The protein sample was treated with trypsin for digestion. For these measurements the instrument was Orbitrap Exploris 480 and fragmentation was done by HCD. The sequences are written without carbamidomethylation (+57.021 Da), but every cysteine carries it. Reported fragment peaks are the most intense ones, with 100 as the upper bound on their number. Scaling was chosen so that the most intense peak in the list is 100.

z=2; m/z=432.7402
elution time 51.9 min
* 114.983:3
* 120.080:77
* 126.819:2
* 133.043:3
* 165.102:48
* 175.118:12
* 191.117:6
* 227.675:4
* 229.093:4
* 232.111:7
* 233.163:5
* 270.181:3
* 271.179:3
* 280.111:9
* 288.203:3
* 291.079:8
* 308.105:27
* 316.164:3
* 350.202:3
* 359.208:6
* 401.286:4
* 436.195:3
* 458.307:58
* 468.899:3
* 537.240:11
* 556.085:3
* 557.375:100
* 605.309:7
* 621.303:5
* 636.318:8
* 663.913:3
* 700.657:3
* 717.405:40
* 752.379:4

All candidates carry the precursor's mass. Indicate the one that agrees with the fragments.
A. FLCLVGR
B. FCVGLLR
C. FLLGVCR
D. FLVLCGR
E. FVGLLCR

Best fit: B

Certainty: near certain, 99%
What each peak is: [(175.118, "y1"), (288.203, "y2"), (401.286, "y3"), (458.307, "y4"), (557.375, "y5"), (717.405, "y6"), (359.208, "y6²⁺"), (308.105, "b2"), (271.179, "y2-NH3"), (280.111, "a2"), (270.181, "int. VGL"), (120.080, "immonium F"), (133.043, "immonium C(cam)")]